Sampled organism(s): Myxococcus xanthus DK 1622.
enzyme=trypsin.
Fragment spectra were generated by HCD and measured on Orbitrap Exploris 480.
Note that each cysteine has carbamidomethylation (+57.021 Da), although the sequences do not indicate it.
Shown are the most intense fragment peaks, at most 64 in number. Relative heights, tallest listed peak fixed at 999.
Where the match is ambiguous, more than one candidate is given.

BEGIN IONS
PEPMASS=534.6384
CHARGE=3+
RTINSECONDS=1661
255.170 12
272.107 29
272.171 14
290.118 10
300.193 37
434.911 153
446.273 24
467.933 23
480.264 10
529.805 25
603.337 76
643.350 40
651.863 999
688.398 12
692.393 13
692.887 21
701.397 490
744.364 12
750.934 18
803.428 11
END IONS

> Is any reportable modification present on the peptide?
No reportable modification.

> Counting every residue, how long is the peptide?
Number of residues: 14.

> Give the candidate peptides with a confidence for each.
TVVPFVRDEITIGR (prob. 99%)

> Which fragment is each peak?
651.863 y11 2+, 701.397 y12 2+, 434.911 y11 3+, 603.337 y10 2+, 643.350 y11-NH3 2+, 300.193 b3, 529.805 y9 2+, 446.273 y4, 467.933 y12 3+, 692.887 y12-NH3 2+, 750.934 y13 2+, 692.393 y12-H2O 2+, 688.398 y6, 744.364 int. PFVRDE, 803.428 y7, 480.264 y8 2+